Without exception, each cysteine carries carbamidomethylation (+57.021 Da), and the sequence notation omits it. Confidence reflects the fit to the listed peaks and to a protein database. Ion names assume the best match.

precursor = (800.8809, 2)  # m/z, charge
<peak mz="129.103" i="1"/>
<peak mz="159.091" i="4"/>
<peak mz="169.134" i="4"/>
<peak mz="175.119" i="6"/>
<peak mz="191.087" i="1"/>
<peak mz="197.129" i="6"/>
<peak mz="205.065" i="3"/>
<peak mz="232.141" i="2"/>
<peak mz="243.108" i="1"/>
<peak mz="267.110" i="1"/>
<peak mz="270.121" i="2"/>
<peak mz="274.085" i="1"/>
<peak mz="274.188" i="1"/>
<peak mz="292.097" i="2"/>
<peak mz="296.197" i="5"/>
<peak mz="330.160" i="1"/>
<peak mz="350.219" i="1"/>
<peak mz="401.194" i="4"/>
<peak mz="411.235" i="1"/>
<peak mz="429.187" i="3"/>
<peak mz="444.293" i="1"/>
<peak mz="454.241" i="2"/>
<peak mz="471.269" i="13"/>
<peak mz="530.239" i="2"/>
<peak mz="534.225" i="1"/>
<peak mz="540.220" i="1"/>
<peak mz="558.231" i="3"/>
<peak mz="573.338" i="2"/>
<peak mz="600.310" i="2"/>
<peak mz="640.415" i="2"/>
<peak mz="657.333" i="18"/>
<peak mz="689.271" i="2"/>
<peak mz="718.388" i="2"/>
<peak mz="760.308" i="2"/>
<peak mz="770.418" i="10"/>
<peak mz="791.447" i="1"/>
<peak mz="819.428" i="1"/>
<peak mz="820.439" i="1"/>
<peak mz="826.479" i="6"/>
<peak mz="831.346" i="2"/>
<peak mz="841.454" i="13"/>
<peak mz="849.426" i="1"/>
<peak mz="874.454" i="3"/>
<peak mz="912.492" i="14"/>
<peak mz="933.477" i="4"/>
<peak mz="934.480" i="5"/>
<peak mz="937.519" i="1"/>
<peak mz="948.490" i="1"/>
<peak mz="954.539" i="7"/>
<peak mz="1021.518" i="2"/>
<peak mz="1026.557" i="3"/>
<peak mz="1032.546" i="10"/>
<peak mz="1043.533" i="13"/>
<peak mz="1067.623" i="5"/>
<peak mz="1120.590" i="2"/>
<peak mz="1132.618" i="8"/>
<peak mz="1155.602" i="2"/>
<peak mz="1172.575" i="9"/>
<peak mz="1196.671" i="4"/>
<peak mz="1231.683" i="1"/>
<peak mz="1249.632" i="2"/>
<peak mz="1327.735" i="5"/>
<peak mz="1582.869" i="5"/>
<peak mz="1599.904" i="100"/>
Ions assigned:
175.12  y1 +R
232.14  y2 +G
471.27  y5 +PAA
600.31  y6 +E
657.33  y7 +G
770.42  y8 +I
841.45  y9 +A
912.49  y10 +A
1043.53  y11 +M
1172.58  y12 +E
243.11  b4
429.19  b5 +W
558.23  b6 +E
689.27  b7 +M
760.31  b8 +A
831.35  b9 +A
454.24  y5-NH3
540.22  b6-H2O
401.19  a5
530.24  a6
159.09  W immonium
Candidate peptides:
1. AGGGWEMAAIGEPAAGR	very high, 99%
Chemical formula: C68H105N21O22S; Mass error: +0.5 ppm; Cleavages seen: 11 of 16; Taxon: Streptomyces rimosus; Order not fixed by the main ion series: A1-G4, P13-A15

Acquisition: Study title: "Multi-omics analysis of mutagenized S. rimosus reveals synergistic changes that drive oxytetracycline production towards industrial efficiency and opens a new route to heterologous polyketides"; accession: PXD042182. Species sampled: Streptomyces rimosus subsp. rimosus. Recorded for this sample: material: cells. Protein cleavage by trypsin. Data were collected on Q Exactive HF. Where isotope peaks gave a fragment's charge, it was converted to its singly charged m/z.